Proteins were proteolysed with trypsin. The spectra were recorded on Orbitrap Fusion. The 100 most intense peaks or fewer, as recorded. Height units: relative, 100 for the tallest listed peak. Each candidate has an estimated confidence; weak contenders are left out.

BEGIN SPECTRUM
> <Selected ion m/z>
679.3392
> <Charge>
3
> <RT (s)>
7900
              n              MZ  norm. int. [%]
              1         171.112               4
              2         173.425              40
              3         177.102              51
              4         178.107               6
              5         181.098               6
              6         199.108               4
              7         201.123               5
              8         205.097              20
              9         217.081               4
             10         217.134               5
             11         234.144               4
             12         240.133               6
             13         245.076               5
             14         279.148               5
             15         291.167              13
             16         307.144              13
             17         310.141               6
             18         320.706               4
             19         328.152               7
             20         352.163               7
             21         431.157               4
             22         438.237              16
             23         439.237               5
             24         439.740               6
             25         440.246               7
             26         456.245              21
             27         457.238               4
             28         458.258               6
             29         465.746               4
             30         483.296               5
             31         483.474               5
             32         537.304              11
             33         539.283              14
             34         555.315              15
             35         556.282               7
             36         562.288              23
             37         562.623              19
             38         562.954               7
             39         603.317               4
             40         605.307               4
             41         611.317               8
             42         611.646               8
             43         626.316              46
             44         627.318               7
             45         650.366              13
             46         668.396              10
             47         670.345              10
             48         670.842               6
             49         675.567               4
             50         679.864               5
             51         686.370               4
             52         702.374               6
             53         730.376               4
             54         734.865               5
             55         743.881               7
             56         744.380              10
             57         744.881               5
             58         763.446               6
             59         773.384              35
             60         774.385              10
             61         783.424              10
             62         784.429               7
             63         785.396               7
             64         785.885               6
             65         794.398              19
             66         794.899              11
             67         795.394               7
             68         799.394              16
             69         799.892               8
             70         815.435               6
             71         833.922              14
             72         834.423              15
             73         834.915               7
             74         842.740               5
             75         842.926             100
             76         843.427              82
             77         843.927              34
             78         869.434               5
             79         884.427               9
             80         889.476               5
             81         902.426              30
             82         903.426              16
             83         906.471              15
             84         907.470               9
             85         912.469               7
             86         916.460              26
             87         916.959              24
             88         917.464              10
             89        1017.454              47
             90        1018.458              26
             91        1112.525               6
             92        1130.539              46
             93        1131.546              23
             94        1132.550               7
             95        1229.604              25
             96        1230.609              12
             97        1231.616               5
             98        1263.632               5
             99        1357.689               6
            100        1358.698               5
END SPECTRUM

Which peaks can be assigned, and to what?
234.144 -> y2; 291.167 -> y3; 438.237 -> y4; 539.283 -> y5; 626.316 -> y6; 773.384 -> y7; 902.426 -> y8; 1017.454 -> y9; 1130.539 -> y10; 1229.604 -> y11; 1357.689 -> y12; 743.881 -> y13^2; 794.398 -> y14^2; 842.926 -> y15^2; 562.288 -> y15^3; 916.460 -> y16^2; 205.097 -> b2; 352.163 -> b3; 906.471 -> b8; 1263.632 -> b11; 1112.525 -> y10-H2O; 670.345 -> y12-H2O^2; 734.865 -> y13-H2O^2; 785.396 -> y14-H2O^2; 785.885 -> y14-NH3^2; 833.922 -> y15-H2O^2; 177.102 -> a2; 171.112 -> int. PT-CO; 181.098 -> int. PT-H2O; 199.108 -> int. PT; 217.081 -> int. DE-CO; 245.076 -> int. DE; 310.141 -> int. PTE-H2O; 328.152 -> int. PTE; 456.245 -> int. PTEK; 458.258 -> int. TEKV; 555.315 -> int. PTEKV; 668.396 -> int. PTEKVI; 178.107 -> a2 iso1; 439.237 -> y4 iso1; 562.623 -> y15^3 iso1; 562.954 -> y15^3 iso2; 627.318 -> y6 iso1; 670.842 -> y12-H2O^2 iso1; 744.380 -> y13^2 iso1; 744.881 -> y13^2 iso2; 774.385 -> y7 iso1; 794.899 -> y14^2 iso1; 795.394 -> y14^2 iso2; 834.423 -> y15-H2O^2 iso1; 843.427 -> y15^2 iso1; 843.927 -> y15^2 iso2; 903.426 -> y8 iso1; 907.470 -> b8 iso1; 916.959 -> y16^2 iso1; 917.464 -> y16^2 iso2; 1018.458 -> y9 iso1; 1131.546 -> y10 iso1; 1132.550 -> y10 iso2; 1230.609 -> y11 iso1; 1231.616 -> y11 iso2; 1358.698 -> y12 iso1

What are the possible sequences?
GFFPTEKVIDEFSTFGSK - firm, 99%